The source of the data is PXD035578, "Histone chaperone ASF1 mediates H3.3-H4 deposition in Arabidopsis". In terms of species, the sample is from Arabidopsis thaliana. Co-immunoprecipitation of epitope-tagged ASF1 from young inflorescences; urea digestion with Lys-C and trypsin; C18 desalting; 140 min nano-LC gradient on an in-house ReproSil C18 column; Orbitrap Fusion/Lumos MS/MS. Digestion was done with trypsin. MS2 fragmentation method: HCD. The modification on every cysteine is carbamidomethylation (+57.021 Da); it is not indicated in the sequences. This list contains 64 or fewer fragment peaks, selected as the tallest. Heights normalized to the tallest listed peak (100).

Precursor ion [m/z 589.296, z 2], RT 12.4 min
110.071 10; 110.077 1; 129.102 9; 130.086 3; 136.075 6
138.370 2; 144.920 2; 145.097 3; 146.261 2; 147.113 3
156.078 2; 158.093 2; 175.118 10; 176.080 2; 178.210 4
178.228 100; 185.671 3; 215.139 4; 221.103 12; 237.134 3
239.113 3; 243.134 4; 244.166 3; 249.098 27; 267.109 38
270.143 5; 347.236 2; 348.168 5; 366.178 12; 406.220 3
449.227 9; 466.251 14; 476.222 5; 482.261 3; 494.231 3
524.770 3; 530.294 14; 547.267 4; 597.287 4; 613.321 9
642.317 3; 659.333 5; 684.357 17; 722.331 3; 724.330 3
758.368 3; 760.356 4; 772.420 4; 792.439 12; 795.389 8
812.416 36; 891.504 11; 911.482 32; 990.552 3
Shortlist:
  EHVQAFPGHR (very high, 99%)
Modified residues: none
Molecular formula: C52H76N18O14
Calculated monoisotopic mass: 1176.5788 Da
Intensity explained: 51%
Bond coverage: 7 of 9
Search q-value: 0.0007
Measured neutral mass: 1176.577 Da
Fragment assignments:
110.071 10 imm(H); 110.077 1 unknown; 129.102 9 unknown; 130.086 3 unknown; 136.075 6 unknown
138.370 2 unknown; 144.920 2 unknown; 145.097 3 unknown; 146.261 2 unknown; 147.113 3 unknown
156.078 2 unknown; 158.093 2 y1-NH3+; 175.118 10 y1+; 176.080 2 unknown; 178.210 4 unknown
178.228 100 unknown; 185.671 3 unknown; 215.139 4 unknown; 221.103 12 unknown; 237.134 3 int. HV
239.113 3 a2+; 243.134 4 unknown; 244.166 3 unknown; 249.098 27 b2-H2O+; 267.109 38 b2+
270.143 5 unknown; 347.236 2 unknown; 348.168 5 b3-H2O+; 366.178 12 b3+; 406.220 3 unknown
449.227 9 y4-NH3+; 466.251 14 y4+; 476.222 5 b4-H2O+; 482.261 3 unknown; 494.231 3 b4+
524.770 3 y9++; 530.294 14 unknown; 547.267 4 b5-H2O+; 597.287 4 unknown; 613.321 9 y5+
642.317 3 unknown; 659.333 5 unknown; 684.357 17 y6+; 722.331 3 unknown; 724.330 3 unknown
758.368 3 unknown; 760.356 4 unknown; 772.420 4 unknown; 792.439 12 unknown; 795.389 8 y7-NH3+
812.416 36 y7+; 891.504 11 unknown; 911.482 32 y8+; 990.552 3 unknown